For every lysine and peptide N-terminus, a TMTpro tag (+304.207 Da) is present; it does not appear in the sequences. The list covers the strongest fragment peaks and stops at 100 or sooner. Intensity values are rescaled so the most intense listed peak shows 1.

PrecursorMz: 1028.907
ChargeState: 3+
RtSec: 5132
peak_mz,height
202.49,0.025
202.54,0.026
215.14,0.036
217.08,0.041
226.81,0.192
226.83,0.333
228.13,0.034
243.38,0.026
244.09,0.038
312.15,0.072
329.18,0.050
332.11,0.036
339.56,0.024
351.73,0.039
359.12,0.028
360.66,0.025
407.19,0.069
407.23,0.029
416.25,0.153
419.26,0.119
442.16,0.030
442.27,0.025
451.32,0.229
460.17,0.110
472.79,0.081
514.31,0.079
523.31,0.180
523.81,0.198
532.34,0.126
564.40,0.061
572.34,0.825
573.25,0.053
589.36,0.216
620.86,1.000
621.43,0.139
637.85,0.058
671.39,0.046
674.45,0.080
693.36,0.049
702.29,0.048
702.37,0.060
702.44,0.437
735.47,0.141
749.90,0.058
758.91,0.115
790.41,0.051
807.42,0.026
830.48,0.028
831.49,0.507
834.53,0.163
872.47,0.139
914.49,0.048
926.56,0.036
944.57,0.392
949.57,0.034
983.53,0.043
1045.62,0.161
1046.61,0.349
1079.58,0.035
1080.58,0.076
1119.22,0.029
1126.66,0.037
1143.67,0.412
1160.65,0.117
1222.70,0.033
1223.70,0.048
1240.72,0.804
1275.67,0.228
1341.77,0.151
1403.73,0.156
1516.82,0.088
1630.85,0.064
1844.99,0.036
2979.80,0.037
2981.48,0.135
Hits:
  NLGIELTDDQLNITPPPDVNGLK | 0.99
Monoisotopic mass: 3083.7000 Da | Share of listed intensity explained: 77% | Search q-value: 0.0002 | Neutral mass: 3083.699 Da | Order not fixed by the main ion series: none
Ions assigned: 215.14 (LT internal); 217.08 (TD internal); 228.13 (LN internal); 244.09 (DQ internal); 312.15 (PDV internal); 329.18 (NIT internal); 332.11 (TDD internal); 359.12 (DDQ internal); 407.19 (PPPD internal); 419.26 (b1); 442.27 (LNIT internal); 451.32 (y1); 460.17 (TDDQ internal); 523.81 (y7++); 532.34 (b2); 564.40 (y2); 572.34 (y8++); 589.36 (b3); 620.86 (y9++); 621.43 (y3); 671.39 (y10++); 674.45 (a4); 702.44 (b4); 735.47 (y4); 831.49 (b5); 834.53 (y5); 926.56 (b6-H2O); 944.57 (b6); 949.57 (y6); 1045.62 (b7); 1046.61 (y7); 1143.67 (y8); 1160.65 (b8); 1222.70 (y9-H2O); 1223.70 (y9-NH3); 1240.72 (y9); 1275.67 (b9); 1341.77 (y10); 1403.73 (b10); 1516.82 (b11); 1630.85 (b12); 1844.99 (b14)

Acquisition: Protein cleavage by trypsin. The data come from Orbitrap Fusion Lumos.